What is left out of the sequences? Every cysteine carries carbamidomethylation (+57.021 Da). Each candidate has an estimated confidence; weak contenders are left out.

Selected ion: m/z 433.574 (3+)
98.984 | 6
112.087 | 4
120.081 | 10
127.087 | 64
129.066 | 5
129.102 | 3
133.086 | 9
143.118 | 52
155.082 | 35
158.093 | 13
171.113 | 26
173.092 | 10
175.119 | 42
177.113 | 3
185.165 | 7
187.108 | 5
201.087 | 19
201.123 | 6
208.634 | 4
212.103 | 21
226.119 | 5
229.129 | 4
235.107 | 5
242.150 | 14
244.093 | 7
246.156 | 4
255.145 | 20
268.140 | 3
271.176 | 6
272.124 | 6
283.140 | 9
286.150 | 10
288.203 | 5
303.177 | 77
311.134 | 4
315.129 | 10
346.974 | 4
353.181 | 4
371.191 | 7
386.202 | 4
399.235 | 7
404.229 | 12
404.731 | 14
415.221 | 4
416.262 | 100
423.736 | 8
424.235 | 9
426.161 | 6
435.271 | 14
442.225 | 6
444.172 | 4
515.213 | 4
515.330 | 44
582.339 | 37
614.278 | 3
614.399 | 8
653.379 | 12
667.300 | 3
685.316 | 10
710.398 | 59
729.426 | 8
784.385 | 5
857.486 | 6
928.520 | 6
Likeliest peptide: GLAEAGADVVLGAR (confident, 99%)
Calculated mass: 1297.6990 Da; Protein match: Dehydrogenase (FRAAL0762, Q0RSM7); Taxon: Frankia alni
Ions assigned:
- imm. R-17, 112.087
- int. AG, 129.066
- a2, 143.118
- y1-17, 158.093
- b2, 171.113
- int. AE-28, 173.092
- y1, 175.119
- int. AE, 201.087
- y4^2+, 208.634
- y2-17, 229.129
- b3, 242.150
- int. GAD, 244.093
- y2, 246.156
- int. AEA, 272.124
- y3-17, 286.150
- y3, 303.177
- int. AGAD, 315.129
- b4-18, 353.181
- b4, 371.191
- y4-17, 399.235
- y4, 416.262
- y5, 515.330
- y6, 614.399
- b8-18, 667.300
- b8, 685.316
- y7, 729.426
- b9, 784.385
- y9, 857.486
- y10, 928.520
Probable co-eluting peptide: GPGAFFLR/2 at m/z 432.74, with b2 155.082, b3 212.103, b4 283.140, y2 288.203, y3 435.271, y4 582.339, y5 653.379, y6 710.398

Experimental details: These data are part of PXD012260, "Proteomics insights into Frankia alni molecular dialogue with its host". In terms of species, the sample is from Frankia alni ACN14a. Experimental condition: strain: ACN14a. Enzyme: trypsin. Instrument of acquisition: Q Exactive.